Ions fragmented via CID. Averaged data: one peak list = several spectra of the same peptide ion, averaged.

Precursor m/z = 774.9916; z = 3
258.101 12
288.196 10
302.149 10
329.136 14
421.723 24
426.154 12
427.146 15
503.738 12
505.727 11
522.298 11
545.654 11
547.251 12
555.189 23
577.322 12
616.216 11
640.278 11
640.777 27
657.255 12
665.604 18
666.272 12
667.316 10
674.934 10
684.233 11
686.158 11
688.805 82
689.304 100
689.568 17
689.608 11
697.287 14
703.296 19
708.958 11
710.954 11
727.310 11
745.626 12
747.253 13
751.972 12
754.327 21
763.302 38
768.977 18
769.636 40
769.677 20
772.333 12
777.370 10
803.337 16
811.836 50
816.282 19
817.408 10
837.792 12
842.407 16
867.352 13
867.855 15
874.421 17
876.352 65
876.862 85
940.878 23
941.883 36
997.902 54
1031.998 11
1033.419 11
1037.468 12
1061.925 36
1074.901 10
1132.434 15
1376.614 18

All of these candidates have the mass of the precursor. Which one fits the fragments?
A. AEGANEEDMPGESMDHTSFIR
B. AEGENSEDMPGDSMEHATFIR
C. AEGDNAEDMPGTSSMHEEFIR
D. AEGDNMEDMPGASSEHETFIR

It is A, AEGANEEDMPGESMDHTSFIR.

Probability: 0.99
Ions assigned: y2 at 288.196, y4 at 522.298, y8++ at 503.738, y9++ at 547.251, y11++ at 640.278, y12 at 1376.614, y12++ at 688.805, y13++ at 754.327, y14++ at 811.836, y15++ at 876.352, y16++ at 940.878, y17++ at 997.902, y18++ at 1033.419, y19++ at 1061.925, b3 at 258.101, b4 at 329.136, b8 at 816.282, b20++ at 1074.901, y14-NH3++ at 803.337, y15-H2O++ at 867.352, y15-NH3++ at 867.855, b5-NH3 at 426.154, b6-NH3 at 555.189, b7-NH3 at 684.233, prec-H2O+++ at 768.977, y12++ 13C at 689.304, y15++ 13C at 876.862